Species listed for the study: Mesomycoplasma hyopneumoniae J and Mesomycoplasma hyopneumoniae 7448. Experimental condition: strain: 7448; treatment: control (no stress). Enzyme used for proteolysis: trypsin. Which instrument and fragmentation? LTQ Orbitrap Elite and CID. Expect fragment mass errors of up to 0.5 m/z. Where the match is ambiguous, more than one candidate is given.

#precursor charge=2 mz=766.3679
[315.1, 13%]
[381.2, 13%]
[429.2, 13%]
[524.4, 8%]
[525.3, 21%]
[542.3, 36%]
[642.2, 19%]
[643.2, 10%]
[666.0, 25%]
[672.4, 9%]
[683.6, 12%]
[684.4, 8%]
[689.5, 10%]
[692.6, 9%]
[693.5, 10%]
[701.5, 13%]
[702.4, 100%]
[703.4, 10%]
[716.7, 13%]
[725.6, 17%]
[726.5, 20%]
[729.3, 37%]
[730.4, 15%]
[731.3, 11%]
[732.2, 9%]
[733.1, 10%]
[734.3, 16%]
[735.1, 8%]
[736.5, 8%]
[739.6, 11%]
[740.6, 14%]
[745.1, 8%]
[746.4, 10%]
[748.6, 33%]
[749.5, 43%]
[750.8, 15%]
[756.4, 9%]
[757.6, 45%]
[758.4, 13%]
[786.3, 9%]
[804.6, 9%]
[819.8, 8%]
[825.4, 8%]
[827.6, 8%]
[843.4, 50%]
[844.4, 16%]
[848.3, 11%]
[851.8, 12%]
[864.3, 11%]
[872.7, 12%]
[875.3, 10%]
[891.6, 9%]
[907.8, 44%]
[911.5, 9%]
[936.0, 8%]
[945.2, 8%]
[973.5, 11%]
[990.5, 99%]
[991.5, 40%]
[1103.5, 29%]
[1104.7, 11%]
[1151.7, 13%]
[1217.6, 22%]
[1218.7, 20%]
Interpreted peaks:
y3 +SM(ox)K	381.2
y5 +NF	642.2
y6 +S	729.3
y7 +N	843.4
y8 +F	990.5
y9 +I	1103.5
y10 +N	1217.6
y11++ +L	666.0
b3 +NSL	315.1
b4 +N	429.2
b5 +I	542.3
b6 +F	689.5
b10	1151.7
y7-H2O	825.4
b5-H2O	524.4
b5-NH3	525.3
b6-NH3	672.4
b7-NH3	786.3
precursor-H2O++	757.6
y5 isotope	643.2
y6 isotope	730.4
y7 isotope	844.4
y8 isotope	991.5
y9 isotope	1104.7
y10 isotope	1218.7
Ranking:
#1 NSLNIFNSNFSM(ox)K	0.99
Modifications: oxidation on M12
Chemical formula: C66H102N18O22S
Mass error: +4.9 ppm
Share of listed intensity explained: 50%
Bond coverage: 8 of 12
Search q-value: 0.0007
Species: Mesomycoplasma hyopneumoniae
Measured neutral mass: 1530.721 Da